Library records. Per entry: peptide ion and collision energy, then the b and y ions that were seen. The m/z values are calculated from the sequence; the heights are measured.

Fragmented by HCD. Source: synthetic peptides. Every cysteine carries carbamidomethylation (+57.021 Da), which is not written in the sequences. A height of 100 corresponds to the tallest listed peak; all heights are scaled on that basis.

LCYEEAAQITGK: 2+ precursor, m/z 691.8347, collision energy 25
peak 147.113 / 2 <y(1)>
peak 204.134 / 11 <y(2)>
peak 274.122 / 77 <b(2)>
peak 305.182 / 21 <y(3)>
peak 418.266 / 11 <y(4)>
peak 437.185 / 11 <b(3)>
peak 546.325 / 9 <y(5)>
peak 555.277 / 3 <y(10)++>
peak 566.228 / 8 <b(4)>
peak 617.362 / 18 <y(6)>
peak 635.293 / 27 <y(11)++>
peak 688.399 / 24 <y(7)>
peak 695.271 / 4 <b(5)>
peak 766.308 / 3 <b(6)>
peak 817.441 / 28 <y(8)>
peak 837.345 / 3 <b(7)>
peak 946.484 / 35 <y(9)>
peak 965.403 / 4 <b(8)>
peak 1078.487 / 4 <b(9)>
peak 1109.547 / 100 <y(10)>
peak 1179.535 / 2 <b(10)>
peak 1269.578 / 5 <y(11)>

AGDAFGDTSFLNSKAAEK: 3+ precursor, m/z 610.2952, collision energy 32
peak 129.066 / 25 <b(2)>
peak 147.113 / 25 <y(1)>
peak 244.093 / 100 <b(3)>
peak 276.155 / 5 <y(2)>
peak 315.130 / 27 <b(4)>
peak 347.193 / 13 <y(3)>
peak 418.230 / 12 <y(4)>
peak 462.198 / 5 <b(5)>
peak 504.280 / 5 <y(9)++>
peak 546.325 / 4 <y(5)>
peak 547.796 / 12 <y(10)++>
peak 598.320 / 28 <y(11)++>
peak 633.357 / 13 <y(6)>
peak 655.833 / 11 <y(12)++>
peak 684.344 / 83 <y(13)++>
peak 747.400 / 36 <y(7)>
peak 757.878 / 59 <y(14)++>
peak 793.396 / 21 <y(15)++>
peak 850.910 / 13 <y(16)++>
peak 860.484 / 34 <y(8)>
peak 879.421 / 11 <y(17)++>
peak 1007.552 / 21 <y(9)>
peak 1094.584 / 20 <y(10)>
peak 1367.680 / 5 <y(13)>

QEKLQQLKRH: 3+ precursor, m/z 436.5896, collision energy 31
peak 156.077 / 100 <y(1)>
peak 220.640 / 6 <y(3)++>
peak 258.108 / 8 <b(2)>
peak 277.182 / 12 <y(4)++>
peak 312.178 / 22 <y(2)>
peak 314.177 / 5 <b(5)++>
peak 341.211 / 6 <y(5)++>
peak 405.241 / 30 <y(6)++>
peak 440.273 / 77 <y(3)>
peak 461.783 / 72 <y(7)++>
peak 499.287 / 17 <b(4)>
peak 525.830 / 70 <y(8)++>
peak 553.357 / 50 <y(4)>
peak 576.846 / 61 <b(9)++>
peak 590.352 / 25 <y(9)++>
peak 627.346 / 11 <b(5)>
peak 681.415 / 28 <y(5)>
peak 809.474 / 9 <y(6)>

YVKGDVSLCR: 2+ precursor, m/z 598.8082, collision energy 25
peak 263.139 / 9 <b(2)>
peak 391.234 / 2 <b(3)>
peak 467.742 / 100 <y(8)++>
peak 517.277 / 11 <y(9)++>
peak 535.266 / 8 <y(4)>
peak 563.282 / 4 <b(5)>
peak 634.334 / 8 <y(5)>
peak 749.361 / 6 <y(6)>
peak 806.383 / 40 <y(7)>
peak 934.477 / 25 <y(8)>

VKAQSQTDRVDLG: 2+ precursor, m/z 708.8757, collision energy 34
peak 189.123 / 4 <y(2)>
peak 228.171 / 29 <b(2)>
peak 299.208 / 14 <b(3)>
peak 427.266 / 3 <b(4)>
peak 507.770 / 5 <b(9)++>
peak 514.298 / 2 <b(5)>
peak 557.304 / 3 <b(10)++>
peak 559.320 / 19 <y(5)>
peak 614.818 / 21 <b(11)++>
peak 659.341 / 37 <y(12)++>
peak 671.360 / 5 <b(12)++>
peak 674.347 / 6 <y(6)>
peak 775.394 / 16 <y(7)>
peak 858.432 / 3 <b(8)>
peak 903.453 / 16 <y(8)>
peak 990.485 / 49 <y(9)>
peak 1014.533 / 1 <b(9)>
peak 1118.544 / 31 <y(10)>
peak 1189.581 / 100 <y(11)>
peak 1228.628 / 2 <b(11)>
peak 1317.676 / 2 <y(12)>

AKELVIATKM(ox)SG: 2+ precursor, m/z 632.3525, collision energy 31
peak 163.071 / 7 <y(2)>
peak 200.139 / 71 <b(2)>
peak 310.107 / 31 <y(3)>
peak 329.182 / 52 <b(3)>
peak 438.202 / 34 <y(4)>
peak 442.266 / 40 <b(4)>
peak 539.249 / 43 <y(5)>
peak 541.334 / 61 <b(5)>
peak 551.320 / 10 <b(10)++>
peak 594.836 / 9 <b(11)++>
peak 596.834 / 16 <y(11)++>
peak 610.286 / 85 <y(6)>
peak 654.419 / 37 <b(6)>
peak 723.371 / 100 <y(7)>
peak 725.456 / 17 <b(7)>
peak 822.439 / 52 <y(8)>
peak 826.503 / 12 <b(8)>
peak 935.523 / 32 <y(9)>
peak 954.598 / 19 <b(9)>

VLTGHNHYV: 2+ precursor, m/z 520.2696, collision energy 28
peak 118.086 / 1 <y(1)>
peak 213.160 / 40 <b(2)>
peak 281.150 / 19 <y(2)>
peak 314.207 / 5 <b(3)>
peak 335.159 / 7 <y(5)++>
peak 363.670 / 5 <y(6)++>
peak 380.198 / 18 <b(7)++>
peak 414.193 / 53 <y(7)++>
peak 418.208 / 7 <y(3)>
peak 461.730 / 30 <b(8)++>
peak 470.735 / 55 <y(8)++>
peak 508.288 / 3 <b(5)>
peak 532.251 / 11 <y(4)>
peak 622.331 / 2 <b(6)>
peak 669.310 / 9 <y(5)>
peak 726.332 / 25 <y(6)>
peak 759.390 / 35 <b(7)>
peak 827.379 / 100 <y(7)>
peak 922.453 / 3 <b(8)>
peak 940.464 / 17 <y(8)>

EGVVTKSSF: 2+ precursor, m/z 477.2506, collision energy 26
peak 166.086 / 19 <y(1)>
peak 187.071 / 17 <b(2)>
peak 253.118 / 6 <y(2)>
peak 286.140 / 15 <b(3)>
peak 334.684 / 15 <y(6)++>
peak 340.150 / 2 <y(3)>
peak 384.219 / 2 <y(7)++>
peak 385.208 / 3 <b(4)>
peak 468.245 / 35 <y(4)>
peak 569.293 / 100 <y(5)>
peak 668.361 / 68 <y(6)>
peak 701.383 / 1 <b(7)>
peak 767.430 / 7 <y(7)>
peak 788.415 / 4 <b(8)>
peak 824.451 / 4 <y(8)>